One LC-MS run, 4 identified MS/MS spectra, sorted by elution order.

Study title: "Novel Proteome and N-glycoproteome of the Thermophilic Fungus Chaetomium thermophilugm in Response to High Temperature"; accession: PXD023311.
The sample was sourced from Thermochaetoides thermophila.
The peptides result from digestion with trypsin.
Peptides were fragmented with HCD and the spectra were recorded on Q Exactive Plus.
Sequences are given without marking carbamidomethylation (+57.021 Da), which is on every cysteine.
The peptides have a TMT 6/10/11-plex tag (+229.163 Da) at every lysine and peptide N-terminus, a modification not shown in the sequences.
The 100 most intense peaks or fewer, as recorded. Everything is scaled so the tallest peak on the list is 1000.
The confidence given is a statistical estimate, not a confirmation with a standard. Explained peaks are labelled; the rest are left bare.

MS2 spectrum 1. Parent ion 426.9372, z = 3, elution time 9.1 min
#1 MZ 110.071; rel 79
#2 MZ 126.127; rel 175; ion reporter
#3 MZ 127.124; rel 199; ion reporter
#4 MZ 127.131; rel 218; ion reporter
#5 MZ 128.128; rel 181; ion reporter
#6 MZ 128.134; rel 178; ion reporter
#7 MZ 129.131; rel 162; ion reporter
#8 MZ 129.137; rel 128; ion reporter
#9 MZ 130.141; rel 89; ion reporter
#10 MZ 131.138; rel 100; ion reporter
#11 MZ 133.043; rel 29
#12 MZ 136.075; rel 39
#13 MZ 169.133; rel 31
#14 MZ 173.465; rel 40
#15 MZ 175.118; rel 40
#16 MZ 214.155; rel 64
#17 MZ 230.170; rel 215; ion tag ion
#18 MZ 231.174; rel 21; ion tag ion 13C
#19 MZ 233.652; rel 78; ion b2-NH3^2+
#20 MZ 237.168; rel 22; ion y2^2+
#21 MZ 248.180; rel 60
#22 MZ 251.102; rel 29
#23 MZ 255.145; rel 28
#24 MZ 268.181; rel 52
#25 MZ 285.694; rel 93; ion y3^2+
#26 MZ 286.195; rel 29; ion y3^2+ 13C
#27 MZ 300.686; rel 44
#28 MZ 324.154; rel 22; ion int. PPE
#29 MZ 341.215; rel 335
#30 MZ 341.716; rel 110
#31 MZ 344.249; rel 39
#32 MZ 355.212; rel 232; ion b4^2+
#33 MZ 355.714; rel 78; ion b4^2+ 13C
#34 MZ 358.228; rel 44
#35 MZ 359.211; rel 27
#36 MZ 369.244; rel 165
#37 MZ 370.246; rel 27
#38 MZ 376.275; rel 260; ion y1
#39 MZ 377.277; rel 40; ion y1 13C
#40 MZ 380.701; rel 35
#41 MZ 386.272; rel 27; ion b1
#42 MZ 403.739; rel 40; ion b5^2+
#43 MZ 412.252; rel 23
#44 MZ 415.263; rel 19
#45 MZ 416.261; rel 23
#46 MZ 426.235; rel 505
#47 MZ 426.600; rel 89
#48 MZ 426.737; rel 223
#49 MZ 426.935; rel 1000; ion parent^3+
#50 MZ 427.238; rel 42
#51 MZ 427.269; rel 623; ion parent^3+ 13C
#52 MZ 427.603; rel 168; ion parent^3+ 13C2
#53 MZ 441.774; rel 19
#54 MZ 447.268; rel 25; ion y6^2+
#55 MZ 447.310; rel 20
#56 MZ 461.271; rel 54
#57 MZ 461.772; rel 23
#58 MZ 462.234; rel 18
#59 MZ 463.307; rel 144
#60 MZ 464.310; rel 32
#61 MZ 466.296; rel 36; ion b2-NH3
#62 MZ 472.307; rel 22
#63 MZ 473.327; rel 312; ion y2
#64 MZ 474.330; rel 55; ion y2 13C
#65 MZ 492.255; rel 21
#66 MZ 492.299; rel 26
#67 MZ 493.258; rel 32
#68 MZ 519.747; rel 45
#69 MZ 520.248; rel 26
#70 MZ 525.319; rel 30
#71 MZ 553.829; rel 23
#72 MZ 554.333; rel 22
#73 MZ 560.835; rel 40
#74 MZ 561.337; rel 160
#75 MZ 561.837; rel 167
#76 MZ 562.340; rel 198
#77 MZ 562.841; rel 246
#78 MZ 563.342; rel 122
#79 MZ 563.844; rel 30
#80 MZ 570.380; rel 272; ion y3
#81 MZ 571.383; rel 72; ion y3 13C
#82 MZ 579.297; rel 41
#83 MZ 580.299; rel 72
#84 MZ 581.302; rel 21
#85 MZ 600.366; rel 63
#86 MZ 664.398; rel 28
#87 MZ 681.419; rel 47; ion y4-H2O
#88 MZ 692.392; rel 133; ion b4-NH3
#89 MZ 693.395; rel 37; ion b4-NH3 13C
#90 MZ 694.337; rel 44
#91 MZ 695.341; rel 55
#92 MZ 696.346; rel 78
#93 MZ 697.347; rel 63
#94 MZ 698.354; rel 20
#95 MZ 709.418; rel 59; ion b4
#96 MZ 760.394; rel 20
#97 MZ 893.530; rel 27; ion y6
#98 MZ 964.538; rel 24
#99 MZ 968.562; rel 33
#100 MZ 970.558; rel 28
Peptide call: RPPEPPK
Certainty: 95%
Observed mass: 1277.790 Da | Residues whose order the peaks leave open: P2-E4

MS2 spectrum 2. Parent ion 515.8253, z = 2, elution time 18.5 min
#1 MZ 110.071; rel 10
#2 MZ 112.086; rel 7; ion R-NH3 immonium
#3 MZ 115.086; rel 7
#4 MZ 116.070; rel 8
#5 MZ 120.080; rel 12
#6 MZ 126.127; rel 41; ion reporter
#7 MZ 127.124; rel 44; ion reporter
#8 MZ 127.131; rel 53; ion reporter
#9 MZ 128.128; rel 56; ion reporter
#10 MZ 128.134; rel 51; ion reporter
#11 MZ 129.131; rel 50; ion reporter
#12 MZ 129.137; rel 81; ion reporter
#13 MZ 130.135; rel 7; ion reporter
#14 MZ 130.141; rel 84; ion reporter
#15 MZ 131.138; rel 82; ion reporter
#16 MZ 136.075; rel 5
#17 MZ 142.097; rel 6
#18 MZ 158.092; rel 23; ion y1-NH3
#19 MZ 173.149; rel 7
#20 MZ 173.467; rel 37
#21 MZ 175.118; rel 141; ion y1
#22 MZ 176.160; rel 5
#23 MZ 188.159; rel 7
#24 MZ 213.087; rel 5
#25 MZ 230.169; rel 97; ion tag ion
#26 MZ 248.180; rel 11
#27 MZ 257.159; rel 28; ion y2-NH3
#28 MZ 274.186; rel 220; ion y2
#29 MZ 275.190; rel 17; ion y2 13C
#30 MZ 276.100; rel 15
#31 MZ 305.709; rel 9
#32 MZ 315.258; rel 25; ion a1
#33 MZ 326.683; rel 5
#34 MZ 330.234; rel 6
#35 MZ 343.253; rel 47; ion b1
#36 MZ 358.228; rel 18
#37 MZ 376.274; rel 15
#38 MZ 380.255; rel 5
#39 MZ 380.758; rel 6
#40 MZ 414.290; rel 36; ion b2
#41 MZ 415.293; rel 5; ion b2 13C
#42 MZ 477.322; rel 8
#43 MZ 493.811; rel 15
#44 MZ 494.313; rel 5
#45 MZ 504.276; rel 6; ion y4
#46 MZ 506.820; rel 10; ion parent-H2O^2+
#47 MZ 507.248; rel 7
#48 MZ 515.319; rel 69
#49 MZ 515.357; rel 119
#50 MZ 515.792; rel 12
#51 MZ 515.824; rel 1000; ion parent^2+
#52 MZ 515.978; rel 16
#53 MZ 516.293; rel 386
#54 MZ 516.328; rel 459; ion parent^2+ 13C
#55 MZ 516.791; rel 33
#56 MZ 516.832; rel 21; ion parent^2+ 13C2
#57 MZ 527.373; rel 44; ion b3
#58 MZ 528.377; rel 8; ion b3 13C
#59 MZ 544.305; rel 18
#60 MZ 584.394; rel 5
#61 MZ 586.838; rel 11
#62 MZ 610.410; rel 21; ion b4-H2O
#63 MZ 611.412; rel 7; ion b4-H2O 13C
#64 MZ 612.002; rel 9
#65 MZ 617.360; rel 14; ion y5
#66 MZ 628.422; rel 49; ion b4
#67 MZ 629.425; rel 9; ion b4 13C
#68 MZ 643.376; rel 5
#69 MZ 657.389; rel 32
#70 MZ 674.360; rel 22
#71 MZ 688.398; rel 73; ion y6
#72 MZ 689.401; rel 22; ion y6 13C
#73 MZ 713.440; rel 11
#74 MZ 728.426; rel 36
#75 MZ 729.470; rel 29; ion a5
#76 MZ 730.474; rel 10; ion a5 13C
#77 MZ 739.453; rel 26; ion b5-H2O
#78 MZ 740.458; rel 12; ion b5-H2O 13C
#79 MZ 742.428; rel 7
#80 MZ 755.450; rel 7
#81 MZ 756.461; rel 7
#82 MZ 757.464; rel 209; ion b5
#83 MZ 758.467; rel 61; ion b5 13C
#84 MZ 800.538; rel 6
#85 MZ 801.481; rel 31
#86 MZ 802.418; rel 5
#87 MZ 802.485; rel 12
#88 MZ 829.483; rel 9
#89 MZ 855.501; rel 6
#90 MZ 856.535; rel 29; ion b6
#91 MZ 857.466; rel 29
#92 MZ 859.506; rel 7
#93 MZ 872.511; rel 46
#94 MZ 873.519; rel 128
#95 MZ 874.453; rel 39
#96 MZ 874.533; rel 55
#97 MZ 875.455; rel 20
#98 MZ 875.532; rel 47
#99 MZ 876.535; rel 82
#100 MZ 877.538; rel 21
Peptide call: IAITEVR
Certainty: 99%
Observed mass: 1029.636 Da | Residues whose order the peaks leave open: none

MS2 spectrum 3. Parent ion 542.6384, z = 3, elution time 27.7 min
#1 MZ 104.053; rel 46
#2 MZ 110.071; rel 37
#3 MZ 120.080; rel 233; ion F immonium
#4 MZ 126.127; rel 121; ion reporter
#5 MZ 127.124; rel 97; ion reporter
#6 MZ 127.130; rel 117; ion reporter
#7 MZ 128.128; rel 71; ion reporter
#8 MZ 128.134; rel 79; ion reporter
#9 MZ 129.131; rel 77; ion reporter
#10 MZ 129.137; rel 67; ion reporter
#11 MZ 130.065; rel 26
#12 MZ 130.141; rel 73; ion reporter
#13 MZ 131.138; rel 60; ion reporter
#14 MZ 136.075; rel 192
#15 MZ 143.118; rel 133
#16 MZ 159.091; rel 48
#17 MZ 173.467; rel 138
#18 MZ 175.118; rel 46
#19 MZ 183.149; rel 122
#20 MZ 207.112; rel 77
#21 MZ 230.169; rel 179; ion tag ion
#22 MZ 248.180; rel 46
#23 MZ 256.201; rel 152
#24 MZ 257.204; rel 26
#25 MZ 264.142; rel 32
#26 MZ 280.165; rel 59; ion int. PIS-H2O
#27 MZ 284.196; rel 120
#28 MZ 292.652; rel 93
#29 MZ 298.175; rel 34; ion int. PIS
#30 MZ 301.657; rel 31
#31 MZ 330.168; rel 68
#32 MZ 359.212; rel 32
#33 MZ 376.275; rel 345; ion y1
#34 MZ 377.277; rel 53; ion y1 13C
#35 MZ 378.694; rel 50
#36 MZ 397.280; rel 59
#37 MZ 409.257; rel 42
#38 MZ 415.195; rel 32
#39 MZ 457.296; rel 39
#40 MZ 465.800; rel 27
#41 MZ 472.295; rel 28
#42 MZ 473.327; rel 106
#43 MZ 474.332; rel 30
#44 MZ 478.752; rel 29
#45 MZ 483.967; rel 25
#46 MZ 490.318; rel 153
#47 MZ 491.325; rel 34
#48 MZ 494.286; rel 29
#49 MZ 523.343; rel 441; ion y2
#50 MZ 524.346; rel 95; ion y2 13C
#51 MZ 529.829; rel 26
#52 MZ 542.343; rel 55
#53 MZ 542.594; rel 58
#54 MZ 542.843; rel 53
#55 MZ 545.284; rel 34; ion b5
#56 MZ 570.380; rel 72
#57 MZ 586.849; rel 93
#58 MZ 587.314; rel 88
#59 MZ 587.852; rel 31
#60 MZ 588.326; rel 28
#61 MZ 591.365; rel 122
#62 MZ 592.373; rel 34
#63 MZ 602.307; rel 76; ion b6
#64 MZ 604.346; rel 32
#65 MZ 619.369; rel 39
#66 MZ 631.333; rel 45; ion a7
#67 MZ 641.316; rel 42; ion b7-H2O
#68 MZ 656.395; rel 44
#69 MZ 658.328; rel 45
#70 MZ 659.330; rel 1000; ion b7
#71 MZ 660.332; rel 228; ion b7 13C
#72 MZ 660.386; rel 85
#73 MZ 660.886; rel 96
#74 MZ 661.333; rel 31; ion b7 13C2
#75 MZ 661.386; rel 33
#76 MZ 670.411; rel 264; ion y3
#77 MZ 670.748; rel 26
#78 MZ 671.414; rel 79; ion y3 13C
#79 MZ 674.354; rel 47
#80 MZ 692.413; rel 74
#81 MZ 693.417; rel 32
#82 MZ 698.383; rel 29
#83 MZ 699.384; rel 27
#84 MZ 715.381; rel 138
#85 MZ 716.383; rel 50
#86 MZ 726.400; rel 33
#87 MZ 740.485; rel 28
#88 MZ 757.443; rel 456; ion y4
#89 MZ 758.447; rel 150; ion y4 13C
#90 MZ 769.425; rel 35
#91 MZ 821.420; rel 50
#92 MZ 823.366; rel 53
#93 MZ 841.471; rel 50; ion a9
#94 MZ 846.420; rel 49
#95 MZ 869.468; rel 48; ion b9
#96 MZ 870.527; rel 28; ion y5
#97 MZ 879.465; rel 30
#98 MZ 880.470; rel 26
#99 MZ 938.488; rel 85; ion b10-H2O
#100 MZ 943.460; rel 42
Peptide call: GGGGSGGPISFFK
Certainty: 99%
Observed mass: 1624.893 Da | Residues whose order the peaks leave open: G1-S5

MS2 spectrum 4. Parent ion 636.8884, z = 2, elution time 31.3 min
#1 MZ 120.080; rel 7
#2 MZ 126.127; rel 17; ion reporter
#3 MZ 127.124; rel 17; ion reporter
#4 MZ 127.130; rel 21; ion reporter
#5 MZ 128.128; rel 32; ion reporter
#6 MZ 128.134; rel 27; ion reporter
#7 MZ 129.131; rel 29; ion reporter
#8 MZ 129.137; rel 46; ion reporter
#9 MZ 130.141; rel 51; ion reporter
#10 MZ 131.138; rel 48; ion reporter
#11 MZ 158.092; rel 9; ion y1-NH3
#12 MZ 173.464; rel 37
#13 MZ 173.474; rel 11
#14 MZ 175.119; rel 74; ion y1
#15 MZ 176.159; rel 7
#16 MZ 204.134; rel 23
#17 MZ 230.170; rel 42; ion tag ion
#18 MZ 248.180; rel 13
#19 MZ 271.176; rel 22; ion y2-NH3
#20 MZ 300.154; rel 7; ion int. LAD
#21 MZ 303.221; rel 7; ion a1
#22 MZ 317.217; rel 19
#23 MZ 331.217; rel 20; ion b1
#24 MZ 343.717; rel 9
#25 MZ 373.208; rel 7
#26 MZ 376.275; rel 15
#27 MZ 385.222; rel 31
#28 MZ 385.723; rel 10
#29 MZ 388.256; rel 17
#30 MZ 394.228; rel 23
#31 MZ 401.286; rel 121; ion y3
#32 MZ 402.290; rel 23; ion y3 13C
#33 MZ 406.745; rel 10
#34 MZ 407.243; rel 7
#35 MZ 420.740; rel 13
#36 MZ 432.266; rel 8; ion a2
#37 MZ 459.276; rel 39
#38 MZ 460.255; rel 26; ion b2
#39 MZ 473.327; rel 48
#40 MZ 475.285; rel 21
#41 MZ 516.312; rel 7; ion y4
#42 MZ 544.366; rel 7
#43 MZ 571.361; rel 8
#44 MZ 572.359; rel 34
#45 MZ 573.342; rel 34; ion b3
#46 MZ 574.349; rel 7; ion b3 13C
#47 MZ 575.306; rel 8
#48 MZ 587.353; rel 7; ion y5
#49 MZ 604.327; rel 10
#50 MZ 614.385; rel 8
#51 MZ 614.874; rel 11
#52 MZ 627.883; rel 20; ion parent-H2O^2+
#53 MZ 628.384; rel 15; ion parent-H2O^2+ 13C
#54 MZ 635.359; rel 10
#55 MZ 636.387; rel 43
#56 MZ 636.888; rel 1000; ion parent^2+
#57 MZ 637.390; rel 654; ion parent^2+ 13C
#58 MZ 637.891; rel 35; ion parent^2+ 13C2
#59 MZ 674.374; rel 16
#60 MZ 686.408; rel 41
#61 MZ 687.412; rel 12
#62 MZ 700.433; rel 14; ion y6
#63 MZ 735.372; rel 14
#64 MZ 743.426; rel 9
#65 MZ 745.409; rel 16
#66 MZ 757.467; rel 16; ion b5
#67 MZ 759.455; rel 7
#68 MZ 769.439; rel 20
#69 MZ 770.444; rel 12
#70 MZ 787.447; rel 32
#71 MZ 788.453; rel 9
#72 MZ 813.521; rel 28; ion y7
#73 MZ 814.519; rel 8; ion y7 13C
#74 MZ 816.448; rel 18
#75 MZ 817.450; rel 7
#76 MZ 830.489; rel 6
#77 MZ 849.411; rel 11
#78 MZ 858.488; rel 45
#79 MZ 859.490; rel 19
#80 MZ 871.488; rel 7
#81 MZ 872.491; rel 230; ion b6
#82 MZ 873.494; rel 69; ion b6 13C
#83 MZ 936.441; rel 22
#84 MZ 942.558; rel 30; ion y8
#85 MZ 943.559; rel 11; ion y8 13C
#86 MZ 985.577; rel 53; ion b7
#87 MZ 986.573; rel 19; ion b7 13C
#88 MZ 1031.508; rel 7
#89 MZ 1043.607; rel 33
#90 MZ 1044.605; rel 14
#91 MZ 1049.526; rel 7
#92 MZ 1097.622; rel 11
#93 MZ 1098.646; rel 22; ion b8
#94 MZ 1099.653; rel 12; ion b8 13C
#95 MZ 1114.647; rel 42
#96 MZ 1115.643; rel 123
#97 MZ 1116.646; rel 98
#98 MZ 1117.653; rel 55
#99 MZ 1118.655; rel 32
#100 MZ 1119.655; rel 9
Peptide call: TELLADIIR
Certainty: 99%
Observed mass: 1271.762 Da | Residues whose order the peaks leave open: none